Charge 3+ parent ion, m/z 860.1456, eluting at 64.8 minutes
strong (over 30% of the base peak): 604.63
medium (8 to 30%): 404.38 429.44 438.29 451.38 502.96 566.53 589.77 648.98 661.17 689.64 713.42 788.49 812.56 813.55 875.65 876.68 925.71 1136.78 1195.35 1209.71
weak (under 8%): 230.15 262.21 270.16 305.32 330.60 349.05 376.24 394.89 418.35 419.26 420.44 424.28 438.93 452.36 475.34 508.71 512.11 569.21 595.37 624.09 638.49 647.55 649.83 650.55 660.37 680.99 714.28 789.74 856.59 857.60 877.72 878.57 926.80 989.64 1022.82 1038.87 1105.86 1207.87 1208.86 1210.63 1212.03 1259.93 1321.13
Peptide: [TMTpro]-VANAQSFNAIGVLIYM[Oxidation]DK[TMTpro] 99%
Modifications: a TMTpro tag on the N-terminus, oxidation on M16 and a TMTpro tag on K18 | Elemental formula: C104[13C]14H190N24[15N]4O33S | Theoretical neutral mass: 2577.4122 Da | Mass error: +1.1 ppm | Backbone bonds with an ion: 15 of 17 | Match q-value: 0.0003 | Source protein: Transferrin receptor protein 1 (Tfrc, Q62351) | Protein's organism: Mus musculus | Observed mass: 2577.415 Da
What each peak is: b1 404.38, y1 451.38, y1 13C 452.36, b2 475.34, y2 566.53, b9++ 604.63, b4 660.37, b10++ 661.17, b11++ 689.64, y3 713.42, y3 13C 714.28, b5 788.49, b6-H2O 857.60, b6 875.65, y4 876.68, y4 13C 877.72, y5 989.64, b7 1022.82, b8 1136.78, b9 1207.87, b9 13C 1208.86

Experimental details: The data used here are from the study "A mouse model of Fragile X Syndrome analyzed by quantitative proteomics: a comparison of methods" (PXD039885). The analysed material came from Mus musculus. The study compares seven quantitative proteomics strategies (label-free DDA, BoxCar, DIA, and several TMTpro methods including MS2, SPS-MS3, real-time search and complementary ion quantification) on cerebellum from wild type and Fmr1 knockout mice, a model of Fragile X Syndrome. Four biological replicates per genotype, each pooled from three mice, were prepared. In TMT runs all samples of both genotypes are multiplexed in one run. Experimental condition: material: cerebellum; tmt mix: wild type and Fmr1 knockout. The peptides result from digestion with trypsin. Peptides were fragmented with HCD and the spectra were recorded on Orbitrap Eclipse. Low-resolution MS/MS; allow 0.5 m/z on fragment masses.